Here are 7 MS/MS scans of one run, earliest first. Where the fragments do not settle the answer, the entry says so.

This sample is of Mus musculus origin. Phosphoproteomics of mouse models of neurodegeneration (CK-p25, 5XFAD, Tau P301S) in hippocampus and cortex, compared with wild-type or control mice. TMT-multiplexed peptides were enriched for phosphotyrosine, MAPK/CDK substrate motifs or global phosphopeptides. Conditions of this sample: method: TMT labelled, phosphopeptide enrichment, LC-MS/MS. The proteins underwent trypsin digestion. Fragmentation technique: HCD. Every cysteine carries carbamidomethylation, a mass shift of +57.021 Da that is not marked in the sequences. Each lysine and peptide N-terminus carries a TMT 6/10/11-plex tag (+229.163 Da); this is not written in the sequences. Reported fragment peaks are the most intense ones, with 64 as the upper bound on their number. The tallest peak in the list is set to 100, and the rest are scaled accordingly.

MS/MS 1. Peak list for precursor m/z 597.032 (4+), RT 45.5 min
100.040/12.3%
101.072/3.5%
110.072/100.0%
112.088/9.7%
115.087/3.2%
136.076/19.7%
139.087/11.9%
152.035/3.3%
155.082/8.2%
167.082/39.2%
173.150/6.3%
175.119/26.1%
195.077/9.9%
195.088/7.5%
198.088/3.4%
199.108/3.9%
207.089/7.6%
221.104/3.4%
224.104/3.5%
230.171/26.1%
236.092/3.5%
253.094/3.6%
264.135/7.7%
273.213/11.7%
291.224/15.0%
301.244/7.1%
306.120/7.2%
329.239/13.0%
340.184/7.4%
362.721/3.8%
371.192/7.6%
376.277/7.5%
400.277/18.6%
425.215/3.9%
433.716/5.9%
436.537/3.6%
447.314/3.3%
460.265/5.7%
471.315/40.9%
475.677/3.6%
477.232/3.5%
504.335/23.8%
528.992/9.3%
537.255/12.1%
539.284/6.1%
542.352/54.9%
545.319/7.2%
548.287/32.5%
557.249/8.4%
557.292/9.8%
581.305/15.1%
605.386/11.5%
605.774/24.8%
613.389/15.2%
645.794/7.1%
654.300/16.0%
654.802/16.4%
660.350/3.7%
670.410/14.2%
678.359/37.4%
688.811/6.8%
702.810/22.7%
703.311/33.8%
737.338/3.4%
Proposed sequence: VAAAAGSGPS(+79.97)PPCSPGHDRER
Confidence: confident
Other possibilities: nothing close
Calculated monoisotopic mass: 2384.0895 Da
Annotated peaks: y1 at 175.12, y3 at 460.27, y7 2+ at 433.72, y8 2+ at 477.23, y9 2+ at 557.25, y10 2+ at 605.77, y11 2+ at 654.30, y11 3+ at 436.54, b1 at 329.24, b2 at 400.28, b3 at 471.32, b4 at 542.35, b5 at 613.39, b6 at 670.41, y11-NH3 2+ at 645.79, y12-H3PO4 2+ at 688.81, y13-H3PO4 2+ at 737.34, a1 at 301.24, int. GP at 155.08, int. GH at 195.09, int. HD at 253.09, imm H at 110.07, imm R-NH3 at 112.09, intact tag at 230.17, y11 2+ iso1 at 654.80

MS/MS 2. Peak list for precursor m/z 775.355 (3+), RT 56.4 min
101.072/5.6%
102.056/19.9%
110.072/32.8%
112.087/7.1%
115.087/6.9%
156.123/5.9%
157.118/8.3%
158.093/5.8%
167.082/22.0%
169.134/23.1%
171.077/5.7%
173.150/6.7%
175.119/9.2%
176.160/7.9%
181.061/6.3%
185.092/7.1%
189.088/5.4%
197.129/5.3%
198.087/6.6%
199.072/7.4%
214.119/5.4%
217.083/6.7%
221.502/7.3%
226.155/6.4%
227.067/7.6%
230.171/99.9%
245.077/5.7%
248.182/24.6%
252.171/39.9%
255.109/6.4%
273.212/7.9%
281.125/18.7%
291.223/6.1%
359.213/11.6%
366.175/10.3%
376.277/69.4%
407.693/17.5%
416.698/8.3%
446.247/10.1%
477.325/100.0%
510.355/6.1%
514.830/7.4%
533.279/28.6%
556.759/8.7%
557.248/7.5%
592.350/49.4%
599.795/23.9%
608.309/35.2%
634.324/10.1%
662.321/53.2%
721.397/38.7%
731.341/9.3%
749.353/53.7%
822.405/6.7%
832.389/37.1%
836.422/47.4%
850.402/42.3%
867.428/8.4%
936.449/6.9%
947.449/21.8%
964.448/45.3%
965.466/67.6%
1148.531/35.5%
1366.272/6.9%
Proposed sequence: ESSESTNT(+79.97)TIEDEDTK
Confidence: possible
Other possibilities: ESSESTNTT(+79.97)IEDEDTK [possible]
Annotated peaks (first sequence): y1 at 376.28, y2 at 477.33, y3 at 592.35, y4 at 721.40, y5 at 836.42, y6 at 965.47, b1 at 359.21, b2 at 446.25, b3 at 533.28, b4 at 662.32, b5 at 749.35, b6 at 850.40, b7 at 964.45, y6-H2O at 947.45, b5-H2O at 731.34, b6-H2O at 832.39, b9-H3PO4 at 1148.53, a4 at 634.32, a6 at 822.41, a7 at 936.45, int. ST-H2O at 171.08, int. ST at 189.09, int. SE-H2O at 199.07, int. SE at 217.08, int. ED-H2O at 227.07, int. ED at 245.08, imm E at 102.06, intact tag at 230.17

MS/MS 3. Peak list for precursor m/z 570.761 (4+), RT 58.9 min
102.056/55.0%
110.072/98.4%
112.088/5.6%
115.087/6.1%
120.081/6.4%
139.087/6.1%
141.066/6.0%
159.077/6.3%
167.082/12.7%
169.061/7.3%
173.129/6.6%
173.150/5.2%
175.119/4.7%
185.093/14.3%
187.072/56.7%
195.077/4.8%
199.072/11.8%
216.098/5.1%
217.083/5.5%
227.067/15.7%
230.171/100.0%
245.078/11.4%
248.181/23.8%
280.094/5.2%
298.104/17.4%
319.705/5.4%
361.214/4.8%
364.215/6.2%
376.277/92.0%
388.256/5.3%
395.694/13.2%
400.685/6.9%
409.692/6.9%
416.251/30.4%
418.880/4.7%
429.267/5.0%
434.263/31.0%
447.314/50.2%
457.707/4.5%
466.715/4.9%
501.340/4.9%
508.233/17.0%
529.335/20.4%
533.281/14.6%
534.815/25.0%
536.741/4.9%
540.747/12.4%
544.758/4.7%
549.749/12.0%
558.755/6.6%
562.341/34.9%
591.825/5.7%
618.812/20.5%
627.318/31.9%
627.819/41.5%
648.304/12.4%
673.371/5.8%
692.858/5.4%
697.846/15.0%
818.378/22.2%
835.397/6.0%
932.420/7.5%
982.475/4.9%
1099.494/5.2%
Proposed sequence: ESSDS(+79.97)TNTTIEDEDAK
Confidence: likely
Other possibilities: ESSDST(+79.97)NTTIEDEDAK [unlikely]
Annotated peaks (first sequence): y1 at 376.28, y2 at 447.31, y3 at 562.34, b3 at 533.28, b4 at 648.30, y4-H2O at 673.37, b6-H3PO4 at 818.38, b7-H3PO4 at 932.42, imm E at 102.06, intact tag at 230.17

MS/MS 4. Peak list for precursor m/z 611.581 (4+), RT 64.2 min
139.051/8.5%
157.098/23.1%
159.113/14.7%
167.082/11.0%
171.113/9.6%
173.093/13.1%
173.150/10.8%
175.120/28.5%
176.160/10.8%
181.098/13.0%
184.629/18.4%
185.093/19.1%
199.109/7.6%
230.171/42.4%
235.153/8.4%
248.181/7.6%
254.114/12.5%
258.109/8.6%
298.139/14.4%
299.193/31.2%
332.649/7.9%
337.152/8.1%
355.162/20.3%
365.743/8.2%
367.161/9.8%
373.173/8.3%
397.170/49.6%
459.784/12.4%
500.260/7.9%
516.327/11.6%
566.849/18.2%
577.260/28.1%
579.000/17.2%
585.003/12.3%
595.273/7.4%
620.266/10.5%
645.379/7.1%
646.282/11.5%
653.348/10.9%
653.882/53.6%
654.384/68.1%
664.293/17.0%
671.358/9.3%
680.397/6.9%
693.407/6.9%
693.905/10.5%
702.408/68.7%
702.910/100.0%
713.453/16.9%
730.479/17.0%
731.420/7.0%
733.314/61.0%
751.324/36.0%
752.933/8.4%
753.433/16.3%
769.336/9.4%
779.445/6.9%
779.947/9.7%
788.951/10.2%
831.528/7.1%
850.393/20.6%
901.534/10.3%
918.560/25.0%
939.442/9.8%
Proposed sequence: S(+79.97)PTSSVATPSSTISTPTKR
Confidence: confident
Other possibilities: nothing close
Calculated monoisotopic mass: 2442.2773 Da
Annotated peaks: y1 at 175.12, y4 at 730.48, y4 2+ at 365.74, y5 at 831.53, y6 at 918.56, y6 2+ at 459.78, y7 2+ at 516.33, y8 2+ at 566.85, y10 2+ at 653.88, y11 2+ at 702.41, y12 2+ at 752.93, b1 at 397.17, b3 at 595.27, b5 at 769.34, b7 at 939.44, y4-NH3 at 713.45, y6-NH3 at 901.53, y11-H2O 2+ at 693.41, y13-H2O 2+ at 779.45, b3-H2O at 577.26, b4-H2O at 664.29, b5-H3PO4 at 671.36, b5-H2O at 751.32, b6-H2O at 850.39, int. PS-CO at 157.10, int. PS-H2O at 167.08, int. VA at 171.11, int. AT at 173.09, int. PT-H2O at 181.10, int. PS at 185.09, int. PT at 199.11, int. PTSS at 373.17, intact tag at 230.17, y10 2+ iso1 at 654.38, y11-H2O 2+ iso1 at 693.91, y11 2+ iso1 at 702.91, y13-H2O 2+ iso1 at 779.95

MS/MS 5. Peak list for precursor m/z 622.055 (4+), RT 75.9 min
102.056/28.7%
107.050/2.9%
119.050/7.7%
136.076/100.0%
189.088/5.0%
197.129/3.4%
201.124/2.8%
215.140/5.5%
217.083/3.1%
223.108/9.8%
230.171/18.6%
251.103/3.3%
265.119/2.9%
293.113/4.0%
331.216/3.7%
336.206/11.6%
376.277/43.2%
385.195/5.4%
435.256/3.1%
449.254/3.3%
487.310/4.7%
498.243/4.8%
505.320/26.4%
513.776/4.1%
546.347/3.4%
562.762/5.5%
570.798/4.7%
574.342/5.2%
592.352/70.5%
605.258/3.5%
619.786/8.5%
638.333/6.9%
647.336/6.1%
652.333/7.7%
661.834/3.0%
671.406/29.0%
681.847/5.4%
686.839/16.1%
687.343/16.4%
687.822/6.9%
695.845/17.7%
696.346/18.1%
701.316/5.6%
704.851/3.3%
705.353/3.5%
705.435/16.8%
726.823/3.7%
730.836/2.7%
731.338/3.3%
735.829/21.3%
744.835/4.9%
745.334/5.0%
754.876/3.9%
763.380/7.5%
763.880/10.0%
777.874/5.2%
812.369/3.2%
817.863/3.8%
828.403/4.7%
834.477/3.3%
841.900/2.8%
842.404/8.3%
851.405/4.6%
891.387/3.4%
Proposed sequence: TTRT(+79.97)PEEGGYSYEISEK
Confidence: likely
Other possibilities: TT(+79.97)RTPEEGGYSYEISEK [unlikely]; T(+79.97)TRTPEEGGYSYEISEK [unlikely]
Annotated peaks (first sequence): y1 at 376.28, y2 at 505.32, y3 at 592.35, y4 at 705.44, y5 at 834.48, b1 at 331.22, b4 2+ at 385.20, b6 2+ at 498.24, b7 2+ at 562.76, b9 2+ at 619.79, b10 2+ at 701.32, b11 2+ at 744.84, y2-H2O at 487.31, y3-H2O at 574.34, b4-H3PO4 at 671.41, b4-H3PO4 2+ at 336.21, b6-H3PO4 2+ at 449.25, b7-H3PO4 2+ at 513.78, b9-H3PO4 2+ at 570.80, b10-H3PO4 2+ at 652.33, b11-H3PO4 2+ at 695.85, b11-H2O 2+ at 735.83, b13-H3PO4 2+ at 841.90, int. SE-CO at 189.09, int. IS at 201.12, int. SE at 217.08, int. YS-CO at 223.11, int. YS at 251.10, int. YE-CO at 265.12, int. YE at 293.11, imm E at 102.06, imm Y at 136.08, intact tag at 230.17, b11-H3PO4 2+ iso1 at 696.35, b11 2+ iso1 at 745.33

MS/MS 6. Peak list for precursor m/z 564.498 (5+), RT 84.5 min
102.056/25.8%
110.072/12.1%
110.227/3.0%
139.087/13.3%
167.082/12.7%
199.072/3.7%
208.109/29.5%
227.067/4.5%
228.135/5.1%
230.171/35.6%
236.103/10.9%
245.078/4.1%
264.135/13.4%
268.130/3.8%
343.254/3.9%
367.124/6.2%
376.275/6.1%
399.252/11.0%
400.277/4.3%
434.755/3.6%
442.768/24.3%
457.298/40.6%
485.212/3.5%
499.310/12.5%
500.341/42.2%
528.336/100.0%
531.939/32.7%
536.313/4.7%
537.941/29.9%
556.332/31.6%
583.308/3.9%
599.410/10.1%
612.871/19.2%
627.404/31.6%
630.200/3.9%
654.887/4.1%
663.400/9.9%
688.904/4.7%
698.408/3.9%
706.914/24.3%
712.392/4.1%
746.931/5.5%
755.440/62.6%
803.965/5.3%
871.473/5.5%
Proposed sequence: LGGAVEDSSS(+79.97)PPSTLNLSGAHRK
Confidence: likely
Other possibilities: LGGAVEDS(+79.97)SSPPSTLNLSGAHRK [unlikely]; LGGAVEDSS(+79.97)SPPSTLNLSGAHRK [unlikely]
Annotated peaks (first sequence): y1 at 376.28, y5 2+ at 399.25, y6 2+ at 442.77, y7 2+ at 499.31, y8 2+ at 556.33, y9 2+ at 612.87, y10 2+ at 663.40, y11 2+ at 706.91, y12 2+ at 755.44, y13 2+ at 803.97, y13 3+ at 536.31, b1 at 343.25, b2 at 400.28, b3 at 457.30, b4 at 528.34, b5 at 627.40, b7 at 871.47, y10-NH3 2+ at 654.89, y12-NH3 2+ at 746.93, a4 at 500.34, a5 at 599.41, int. ED-H2O at 227.07, int. LN at 228.14, int. ED at 245.08, imm E at 102.06, imm H at 110.07, intact tag at 230.17

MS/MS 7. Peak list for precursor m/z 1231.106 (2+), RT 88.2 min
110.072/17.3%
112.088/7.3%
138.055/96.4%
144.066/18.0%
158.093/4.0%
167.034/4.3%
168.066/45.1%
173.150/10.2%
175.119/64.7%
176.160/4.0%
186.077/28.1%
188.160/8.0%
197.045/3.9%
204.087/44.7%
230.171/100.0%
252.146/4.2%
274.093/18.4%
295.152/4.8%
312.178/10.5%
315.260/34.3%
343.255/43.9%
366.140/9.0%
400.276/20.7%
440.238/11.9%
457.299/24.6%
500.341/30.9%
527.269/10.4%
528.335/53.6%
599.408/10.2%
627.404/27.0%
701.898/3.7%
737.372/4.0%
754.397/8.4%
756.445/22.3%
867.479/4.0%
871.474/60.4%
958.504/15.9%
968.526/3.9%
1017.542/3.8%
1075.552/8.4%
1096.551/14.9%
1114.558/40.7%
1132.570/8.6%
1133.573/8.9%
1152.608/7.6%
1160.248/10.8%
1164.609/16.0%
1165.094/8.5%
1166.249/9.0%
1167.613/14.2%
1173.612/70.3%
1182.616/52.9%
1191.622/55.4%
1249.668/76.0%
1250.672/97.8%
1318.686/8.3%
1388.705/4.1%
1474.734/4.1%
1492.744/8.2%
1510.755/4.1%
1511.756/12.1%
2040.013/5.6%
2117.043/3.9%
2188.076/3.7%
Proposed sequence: LGGAVEDSSS(+79.97)PPSTLNLSGAHR
Confidence: probable
Other possibilities: nothing close
Calculated monoisotopic mass: 2460.1849 Da
Annotated peaks: y1 at 175.12, y2 at 312.18, y4 at 440.24, y5 at 527.27, y7 at 754.40, y8 at 867.48, y9 at 968.53, y11 at 1152.61, y12 at 1249.67, b1 at 343.26, b2 at 400.28, b3 at 457.30, b4 at 528.34, b5 at 627.40, b6 at 756.45, b7 at 871.47, b8 at 958.50, y1-NH3 at 158.09, y2-NH3 at 295.15, y7-NH3 at 737.37, y13-H3PO4 at 1318.69, y15-H3PO4 at 1492.74, b10-H3PO4 at 1114.56, a1 at 315.26, a4 at 500.34, a5 at 599.41, imm H at 110.07, imm R-NH3 at 112.09, intact tag at 230.17, y12 iso1 at 1250.67